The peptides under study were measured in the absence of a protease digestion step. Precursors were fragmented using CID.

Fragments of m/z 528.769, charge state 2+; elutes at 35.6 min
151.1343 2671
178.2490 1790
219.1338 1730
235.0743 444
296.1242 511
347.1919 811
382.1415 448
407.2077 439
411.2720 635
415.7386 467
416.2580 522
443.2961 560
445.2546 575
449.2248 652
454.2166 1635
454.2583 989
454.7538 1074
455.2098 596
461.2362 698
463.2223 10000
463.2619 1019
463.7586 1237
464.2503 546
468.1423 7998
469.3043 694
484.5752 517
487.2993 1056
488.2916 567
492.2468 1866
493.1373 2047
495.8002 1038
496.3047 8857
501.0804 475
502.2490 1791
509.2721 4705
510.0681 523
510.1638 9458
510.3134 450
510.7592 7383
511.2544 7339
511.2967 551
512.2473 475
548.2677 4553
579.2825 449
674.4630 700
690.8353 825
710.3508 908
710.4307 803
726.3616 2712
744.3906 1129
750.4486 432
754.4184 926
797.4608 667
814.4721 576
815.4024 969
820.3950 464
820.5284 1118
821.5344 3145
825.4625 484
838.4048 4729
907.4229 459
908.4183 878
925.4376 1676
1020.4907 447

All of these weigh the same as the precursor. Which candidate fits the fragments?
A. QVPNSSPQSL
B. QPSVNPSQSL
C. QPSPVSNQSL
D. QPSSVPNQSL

Pick C, QPSPVSNQSL. Match counts for b and y ions: 5 for A, 6 for B, 9 for C and 7 for D.

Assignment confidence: 99%
Peak assignments: 219.1338 (y2); 296.1242 (b3-NH3); 347.1919 (y3); 461.2362 (y4); 492.2468 (b5-NH3); 509.2721 (b5); 548.2677 (y5); 579.2825 (b6-NH3); 710.3508 (b7); 744.3906 (y7); 820.3950 (b8-H2O); 838.4048 (b8); 907.4229 (b9-H2O); 908.4183 (b9-NH3); 925.4376 (b9)